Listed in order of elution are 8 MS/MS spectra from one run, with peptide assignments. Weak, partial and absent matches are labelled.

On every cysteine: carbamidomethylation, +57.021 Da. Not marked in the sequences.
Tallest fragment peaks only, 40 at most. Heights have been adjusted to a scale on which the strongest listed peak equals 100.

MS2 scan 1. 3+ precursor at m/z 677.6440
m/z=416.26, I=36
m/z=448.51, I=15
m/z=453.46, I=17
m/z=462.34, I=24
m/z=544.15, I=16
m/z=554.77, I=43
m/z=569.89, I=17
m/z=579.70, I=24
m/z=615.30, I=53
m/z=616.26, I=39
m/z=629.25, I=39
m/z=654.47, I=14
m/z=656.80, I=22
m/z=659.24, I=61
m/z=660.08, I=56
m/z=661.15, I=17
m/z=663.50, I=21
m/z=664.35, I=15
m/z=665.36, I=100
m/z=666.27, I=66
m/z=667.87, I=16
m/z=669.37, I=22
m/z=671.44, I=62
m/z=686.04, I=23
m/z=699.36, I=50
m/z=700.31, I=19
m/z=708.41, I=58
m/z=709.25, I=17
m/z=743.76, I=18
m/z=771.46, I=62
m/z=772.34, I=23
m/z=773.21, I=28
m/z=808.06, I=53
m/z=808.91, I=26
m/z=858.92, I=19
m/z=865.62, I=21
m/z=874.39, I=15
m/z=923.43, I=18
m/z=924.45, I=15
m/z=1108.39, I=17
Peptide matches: {"GGEHEMEVDTATSAAQTPAK as its M+1 isotope": "good"}
Chemical formula: C82H132N24O34S | Theoretical neutral mass: 2028.9058 Da | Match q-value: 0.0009
Fragment ions:
y4: 416.26
y5: 544.15
b11-H2O^2: 569.89
y6: 615.30
b12^2: 629.25
precursor-H2O^3: 671.44
b14-H2O^2: 699.36
b14^2: 708.41
b15^2: 743.76
y8: 773.21
b16^2: 808.06
y9: 874.39

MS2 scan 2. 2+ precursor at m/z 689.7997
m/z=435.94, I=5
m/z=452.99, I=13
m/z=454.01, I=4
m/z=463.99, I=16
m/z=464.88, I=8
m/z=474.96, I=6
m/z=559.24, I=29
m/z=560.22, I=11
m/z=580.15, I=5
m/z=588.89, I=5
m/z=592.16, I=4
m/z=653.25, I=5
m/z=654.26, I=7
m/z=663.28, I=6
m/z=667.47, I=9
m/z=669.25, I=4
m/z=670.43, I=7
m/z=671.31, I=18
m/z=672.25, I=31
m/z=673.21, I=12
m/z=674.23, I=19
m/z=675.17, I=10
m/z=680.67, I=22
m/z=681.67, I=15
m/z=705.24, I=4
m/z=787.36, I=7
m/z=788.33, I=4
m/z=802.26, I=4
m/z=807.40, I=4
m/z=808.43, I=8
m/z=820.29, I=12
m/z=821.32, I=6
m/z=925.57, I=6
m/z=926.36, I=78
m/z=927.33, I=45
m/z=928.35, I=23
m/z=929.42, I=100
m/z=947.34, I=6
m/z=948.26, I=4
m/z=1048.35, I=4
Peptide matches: {"N(deam)SQTCLDPEASR": "good", "NSQ(deam)TCLDPEASR": "speculative"}
These differ only in where the modification sits.
Chemical formula: C53H87N17O24S | Theoretical neutral mass: 1377.5831 Da | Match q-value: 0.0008
Fragment ions, taking the likeliest candidate:
y5: 559.24
y5 iso1: 560.22
y10^2: 588.89
b5: 592.16
y6: 674.23
y6 iso1: 675.17
precursor-H2O^2: 680.67
b6: 705.24
y7: 787.36
y7 iso1: 788.33
b7-H2O: 802.26
b7: 820.29
b7 iso1: 821.32
y8-H2O: 929.42
y8: 947.34
y8 iso1: 948.26
y9: 1048.35

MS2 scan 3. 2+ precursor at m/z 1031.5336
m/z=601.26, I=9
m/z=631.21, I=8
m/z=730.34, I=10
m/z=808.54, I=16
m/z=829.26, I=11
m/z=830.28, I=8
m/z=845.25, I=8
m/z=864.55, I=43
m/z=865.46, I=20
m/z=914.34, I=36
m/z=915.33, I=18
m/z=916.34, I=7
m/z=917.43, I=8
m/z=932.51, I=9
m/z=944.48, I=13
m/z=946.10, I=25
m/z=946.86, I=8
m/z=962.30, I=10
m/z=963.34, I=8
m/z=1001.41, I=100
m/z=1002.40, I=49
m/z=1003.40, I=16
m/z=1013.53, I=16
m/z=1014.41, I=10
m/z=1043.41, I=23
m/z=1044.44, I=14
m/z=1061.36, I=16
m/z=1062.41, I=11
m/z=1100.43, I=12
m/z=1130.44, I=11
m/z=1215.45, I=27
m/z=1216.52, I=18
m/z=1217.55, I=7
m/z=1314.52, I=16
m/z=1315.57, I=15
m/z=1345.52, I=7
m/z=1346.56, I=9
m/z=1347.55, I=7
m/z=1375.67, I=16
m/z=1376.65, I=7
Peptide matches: {"VVTIDGYVDVSPN(deam)EEALLK": "fair"}
Fragment ions:
y13-H2O^2 or b7-H2O: 730.34
b8-H2O: 829.26
y8: 914.34
y8 iso1: 915.33
y17^2: 932.51
b9: 962.30
b9 iso1: 963.34
y9: 1001.41
y9 iso1: 1002.40
b10-H2O: 1043.41
b10-H2O iso1: 1044.44
b10: 1061.36
b10 iso1: 1062.41
y10: 1100.43
b11-H2O: 1130.44
y11: 1215.45
y11 iso1: 1216.52
y12: 1314.52
y12 iso1: 1315.57

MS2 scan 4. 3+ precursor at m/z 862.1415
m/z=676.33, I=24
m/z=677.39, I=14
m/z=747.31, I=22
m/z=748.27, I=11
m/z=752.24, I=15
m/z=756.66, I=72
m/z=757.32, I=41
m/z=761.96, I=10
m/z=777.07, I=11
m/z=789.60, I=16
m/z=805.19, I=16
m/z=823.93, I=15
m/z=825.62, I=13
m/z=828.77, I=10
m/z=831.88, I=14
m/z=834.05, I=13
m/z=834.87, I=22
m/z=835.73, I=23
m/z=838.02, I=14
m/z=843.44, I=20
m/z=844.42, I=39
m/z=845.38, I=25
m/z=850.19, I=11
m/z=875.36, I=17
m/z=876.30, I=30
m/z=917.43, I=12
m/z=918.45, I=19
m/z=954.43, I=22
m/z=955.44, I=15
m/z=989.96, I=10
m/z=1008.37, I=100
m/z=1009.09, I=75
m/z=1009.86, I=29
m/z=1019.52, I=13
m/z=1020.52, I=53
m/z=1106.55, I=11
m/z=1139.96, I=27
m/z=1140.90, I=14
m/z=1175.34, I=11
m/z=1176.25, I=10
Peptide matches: {"LVTDKNEIEGLPATALGLAAQTAASK as its M+2 isotope": "speculative", "LITDKNEIDGLPATALGLAAQTAASK as its M+2 isotope": "speculative"}
Another sequence also explains some of the peaks.
Fragment ions, taking the likeliest candidate:
y7: 676.33
y7 iso1: 677.39
y8: 747.31
y8 iso1: 748.27
y23^3: 757.32
b15^2: 777.07
y18^2: 835.73
y9-NH3: 843.44
y10: 917.43
b18^2: 918.45
b23^2: 1139.96
b24^2: 1175.34

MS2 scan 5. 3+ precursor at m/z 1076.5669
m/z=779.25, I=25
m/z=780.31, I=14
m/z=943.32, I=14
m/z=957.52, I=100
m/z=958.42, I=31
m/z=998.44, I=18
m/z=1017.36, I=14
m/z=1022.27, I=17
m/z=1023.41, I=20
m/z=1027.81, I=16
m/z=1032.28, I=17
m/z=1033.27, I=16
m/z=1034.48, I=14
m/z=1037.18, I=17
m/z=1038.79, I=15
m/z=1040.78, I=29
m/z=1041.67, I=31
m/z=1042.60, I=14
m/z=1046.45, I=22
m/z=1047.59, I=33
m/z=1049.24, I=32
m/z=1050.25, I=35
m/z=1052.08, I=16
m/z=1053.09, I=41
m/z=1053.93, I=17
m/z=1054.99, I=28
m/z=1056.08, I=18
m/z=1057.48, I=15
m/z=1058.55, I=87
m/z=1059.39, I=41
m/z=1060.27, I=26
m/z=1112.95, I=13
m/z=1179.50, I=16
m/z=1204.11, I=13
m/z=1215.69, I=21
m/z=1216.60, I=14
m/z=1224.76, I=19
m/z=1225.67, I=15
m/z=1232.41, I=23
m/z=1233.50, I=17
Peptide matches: not identified

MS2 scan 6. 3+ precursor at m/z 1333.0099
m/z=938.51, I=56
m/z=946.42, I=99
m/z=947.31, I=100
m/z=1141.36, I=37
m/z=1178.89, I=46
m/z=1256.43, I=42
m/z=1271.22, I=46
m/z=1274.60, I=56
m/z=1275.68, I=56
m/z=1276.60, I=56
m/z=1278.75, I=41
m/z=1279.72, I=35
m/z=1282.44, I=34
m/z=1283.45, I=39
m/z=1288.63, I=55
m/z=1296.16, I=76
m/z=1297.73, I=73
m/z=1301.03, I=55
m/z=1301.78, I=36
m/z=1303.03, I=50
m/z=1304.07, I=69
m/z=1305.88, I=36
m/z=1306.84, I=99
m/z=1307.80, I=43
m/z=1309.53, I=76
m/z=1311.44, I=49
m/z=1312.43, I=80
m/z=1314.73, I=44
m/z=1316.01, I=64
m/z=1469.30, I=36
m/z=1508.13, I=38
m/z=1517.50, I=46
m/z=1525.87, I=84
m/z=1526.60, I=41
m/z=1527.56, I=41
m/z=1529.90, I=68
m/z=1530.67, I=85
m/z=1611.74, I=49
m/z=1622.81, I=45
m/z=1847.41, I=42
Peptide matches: {"LLAHLGFSVPEESIETVQDDVSQQVNTLGLEDNIASK as its M+1 isotope": "tentative"}
Fragment ions:
b9: 938.51
y9: 946.42
y12: 1274.60
y12 iso1: 1275.68
b24^2: 1312.43
b27^2: 1469.30
b28^2: 1525.87
y28^2: 1529.90
b15 or y30^2: 1622.81

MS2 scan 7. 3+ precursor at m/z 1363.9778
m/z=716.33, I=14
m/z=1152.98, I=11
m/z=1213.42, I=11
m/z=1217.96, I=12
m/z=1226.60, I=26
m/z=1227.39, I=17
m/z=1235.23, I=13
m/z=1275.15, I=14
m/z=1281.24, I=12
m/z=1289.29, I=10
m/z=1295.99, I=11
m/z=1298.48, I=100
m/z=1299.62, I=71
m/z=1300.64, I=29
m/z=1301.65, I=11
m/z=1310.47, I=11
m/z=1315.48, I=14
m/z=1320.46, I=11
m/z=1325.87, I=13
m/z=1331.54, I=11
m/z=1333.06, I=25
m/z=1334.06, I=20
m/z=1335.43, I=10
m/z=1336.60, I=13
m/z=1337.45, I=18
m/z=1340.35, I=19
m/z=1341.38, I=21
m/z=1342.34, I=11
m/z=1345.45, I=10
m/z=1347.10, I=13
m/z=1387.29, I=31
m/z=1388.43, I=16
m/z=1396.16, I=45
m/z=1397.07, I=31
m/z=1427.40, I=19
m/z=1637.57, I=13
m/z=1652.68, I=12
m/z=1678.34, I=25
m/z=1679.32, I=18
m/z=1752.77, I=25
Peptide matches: {"AATSGQAFPQCVFDHWDMLSSDPLEPGSQAAAIVTDIR as its M+1 isotope": "tentative"}
Fragment ions:
y6: 716.33
b22^2: 1226.60
b23^2: 1275.15
y24-H2O^2: 1295.99
y13: 1298.48
y13 iso1: 1299.62
b24^2: 1331.54
a13: 1337.45
b25-H2O^2 or b25-NH3^2: 1387.29
b25^2: 1396.16
y16: 1637.57
y30^2 or b32-H2O^2: 1678.34
y17: 1752.77

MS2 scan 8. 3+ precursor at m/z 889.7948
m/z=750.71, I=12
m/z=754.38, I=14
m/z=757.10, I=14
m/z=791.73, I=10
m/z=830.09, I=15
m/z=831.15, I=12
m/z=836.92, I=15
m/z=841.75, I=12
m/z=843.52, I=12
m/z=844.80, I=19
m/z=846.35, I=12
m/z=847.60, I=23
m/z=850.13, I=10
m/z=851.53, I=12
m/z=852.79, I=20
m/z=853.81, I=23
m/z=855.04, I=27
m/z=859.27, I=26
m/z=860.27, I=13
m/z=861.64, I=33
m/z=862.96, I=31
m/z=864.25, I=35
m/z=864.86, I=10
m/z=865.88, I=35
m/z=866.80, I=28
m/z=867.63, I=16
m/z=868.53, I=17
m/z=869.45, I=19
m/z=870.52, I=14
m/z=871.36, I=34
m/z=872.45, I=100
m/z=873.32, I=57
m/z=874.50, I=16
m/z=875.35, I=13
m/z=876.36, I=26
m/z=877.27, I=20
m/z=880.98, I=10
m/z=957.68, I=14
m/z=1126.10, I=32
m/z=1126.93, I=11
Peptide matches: none found

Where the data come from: Proteins were digested with trypsin. The spectra were recorded with CID fragmentation. Fragment tolerance: 0.5 m/z.